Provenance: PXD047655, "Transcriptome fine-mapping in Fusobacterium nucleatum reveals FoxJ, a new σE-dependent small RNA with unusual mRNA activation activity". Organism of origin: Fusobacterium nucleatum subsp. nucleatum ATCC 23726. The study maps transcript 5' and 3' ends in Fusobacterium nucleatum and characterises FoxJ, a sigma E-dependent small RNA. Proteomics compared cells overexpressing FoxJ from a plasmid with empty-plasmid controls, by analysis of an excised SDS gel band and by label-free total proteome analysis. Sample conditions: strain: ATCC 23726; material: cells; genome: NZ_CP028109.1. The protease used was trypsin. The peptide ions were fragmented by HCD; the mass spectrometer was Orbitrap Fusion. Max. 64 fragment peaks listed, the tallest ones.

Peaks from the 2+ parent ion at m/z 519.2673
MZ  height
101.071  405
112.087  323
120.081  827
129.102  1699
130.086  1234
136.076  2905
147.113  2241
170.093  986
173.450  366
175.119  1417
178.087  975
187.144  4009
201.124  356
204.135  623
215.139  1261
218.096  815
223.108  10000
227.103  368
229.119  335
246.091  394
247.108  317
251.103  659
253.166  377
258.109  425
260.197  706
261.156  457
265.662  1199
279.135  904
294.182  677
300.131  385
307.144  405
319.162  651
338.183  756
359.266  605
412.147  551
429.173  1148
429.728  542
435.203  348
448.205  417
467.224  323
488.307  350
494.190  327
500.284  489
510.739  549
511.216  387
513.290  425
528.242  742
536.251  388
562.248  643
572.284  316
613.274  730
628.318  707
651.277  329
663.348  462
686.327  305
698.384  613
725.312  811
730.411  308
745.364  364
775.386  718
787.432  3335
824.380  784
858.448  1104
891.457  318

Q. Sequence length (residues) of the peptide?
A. Number of residues: 9.

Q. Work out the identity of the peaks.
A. 101.071 [imm(Q)], 129.102 [y1-H2O], 130.086 [y1-NH3], 136.076 [imm(Y)], 147.113 [y1], 223.108 [a2], 251.103 [b2], 260.197 [y2], 300.131 [internal GNQ], 359.266 [y3], 429.173 [internal GNQE], 488.307 [y4], 730.411 [y6], 787.432 [y7]

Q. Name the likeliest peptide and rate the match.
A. SYGNQEVIK
Conf.: confident, 99%